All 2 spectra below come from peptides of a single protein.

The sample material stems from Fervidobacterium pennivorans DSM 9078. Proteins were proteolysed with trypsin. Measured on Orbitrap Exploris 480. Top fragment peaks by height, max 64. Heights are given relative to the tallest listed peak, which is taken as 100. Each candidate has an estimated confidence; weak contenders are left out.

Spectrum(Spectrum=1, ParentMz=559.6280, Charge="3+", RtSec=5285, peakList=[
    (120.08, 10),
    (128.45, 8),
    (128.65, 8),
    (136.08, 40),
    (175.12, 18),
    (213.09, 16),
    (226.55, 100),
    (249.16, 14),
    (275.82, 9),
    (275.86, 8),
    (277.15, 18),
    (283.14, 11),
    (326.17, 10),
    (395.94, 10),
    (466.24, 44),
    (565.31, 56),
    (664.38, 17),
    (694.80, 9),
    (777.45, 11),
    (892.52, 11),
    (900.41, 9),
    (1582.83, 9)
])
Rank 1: LYFYTPDIVVYQR (prob. 99%)
Labelled peaks: 120.08 [imm F], 136.08 [imm Y], 175.12 [y1], 213.09 [int(PD)], 249.16 [a2], 277.15 [b2], 326.17 [int(PDI)], 466.24 [y3], 565.31 [y4], 664.38 [y5], 900.41 [b7]

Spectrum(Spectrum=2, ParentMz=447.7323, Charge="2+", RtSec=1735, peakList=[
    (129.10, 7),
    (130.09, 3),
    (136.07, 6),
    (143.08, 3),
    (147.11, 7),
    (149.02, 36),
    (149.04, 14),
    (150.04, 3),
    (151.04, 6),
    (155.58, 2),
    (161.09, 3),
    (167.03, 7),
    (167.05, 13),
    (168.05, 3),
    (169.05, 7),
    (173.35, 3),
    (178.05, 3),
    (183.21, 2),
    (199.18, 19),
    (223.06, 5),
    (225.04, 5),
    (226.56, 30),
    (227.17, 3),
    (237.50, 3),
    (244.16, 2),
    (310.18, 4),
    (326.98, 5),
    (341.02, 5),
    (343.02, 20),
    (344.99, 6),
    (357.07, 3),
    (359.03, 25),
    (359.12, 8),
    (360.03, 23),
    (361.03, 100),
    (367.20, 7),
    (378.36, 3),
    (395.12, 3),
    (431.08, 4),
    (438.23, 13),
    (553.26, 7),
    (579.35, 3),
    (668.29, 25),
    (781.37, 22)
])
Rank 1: ILDDAGYK (prob. 99%)
Labelled peaks: 129.10 [y1-H2O], 130.09 [y1-NH3], 136.07 [imm Y], 147.11 [y1], 199.18 [a2], 227.17 [b2], 310.18 [y2], 359.12 [int(DDAG)], 367.20 [y3], 438.23 [y4], 553.26 [y5], 668.29 [y6], 781.37 [y7]

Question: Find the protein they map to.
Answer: ABC-type dipeptide transport system, periplasmic component (Ferpe_0409, H9UAK6).

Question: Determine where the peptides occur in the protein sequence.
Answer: LYFYTPDIVVYQR (199-211), ILDDAGYK (369-376).

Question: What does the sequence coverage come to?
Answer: The peptides cover 21 of the 604 residues, i.e. 3%.